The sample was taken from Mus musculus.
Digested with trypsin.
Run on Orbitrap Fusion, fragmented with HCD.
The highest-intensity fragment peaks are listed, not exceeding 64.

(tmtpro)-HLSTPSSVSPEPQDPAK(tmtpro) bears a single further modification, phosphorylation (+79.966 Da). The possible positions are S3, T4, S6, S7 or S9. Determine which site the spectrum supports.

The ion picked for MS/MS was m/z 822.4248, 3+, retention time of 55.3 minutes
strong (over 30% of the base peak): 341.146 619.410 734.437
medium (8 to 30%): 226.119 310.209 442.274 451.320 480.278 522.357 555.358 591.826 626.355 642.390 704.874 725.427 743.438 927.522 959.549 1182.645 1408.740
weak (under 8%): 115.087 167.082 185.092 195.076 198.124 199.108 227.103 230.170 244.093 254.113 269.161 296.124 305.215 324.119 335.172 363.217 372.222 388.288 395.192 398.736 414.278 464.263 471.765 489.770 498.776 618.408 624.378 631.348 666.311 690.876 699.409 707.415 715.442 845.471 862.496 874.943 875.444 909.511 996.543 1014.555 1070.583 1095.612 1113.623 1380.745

With the modification at S9, the peptide reads (tmtpro)-HLSTPSSVS(ph)PEPQDPAK(tmtpro). What is seen for b7 at 1014.555 and b8 at 1113.623 fits S9 and does not fit S7. S9 accounts for b6 at 927.522, b7 at 1014.555 and b8 at 1113.623, which S6 cannot do. Placement on S9 fits b4 at 743.438, b6 at 927.522 and b7 at 1014.555; placement on T4 does not.

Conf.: confident, 98%
Peak identities:
167.082 internal-PS-H2O
185.092 internal-PS
198.124 internal-PQ-CO
199.108 internal-TP
226.119 internal-PQ
227.103 internal-PE
244.093 internal-QD
305.215 tag ion
310.209 y3(2+)
341.146 internal-PQD
363.217 b4-H2O(2+)
372.222 b4(2+)
414.278 a1
442.274 b1
451.320 y1
464.263 b6(2+)
471.765 y6-NH3(2+)
480.278 y6(2+)
498.776 b7-H2O(2+)
522.357 y2
555.358 b2
591.826 b9-H3PO4(2+)
619.410 y3
624.378 b3-H2O
642.390 b3
704.874 b11-H3PO4(2+)
715.442 a4
725.427 b4-H2O
734.437 y4
743.438 b4
845.471 y5-NH3
862.496 y5
874.943 b14-H3PO4(2+)
875.444 b14-H3PO4(2+) isotope
909.511 b6-H2O
927.522 b6
959.549 y6
996.543 b7-H2O
1014.555 b7
1070.583 y7-H2O
1095.612 b8-H2O
1113.623 b8
1182.645 b9-H3PO4
1408.740 b11-H3PO4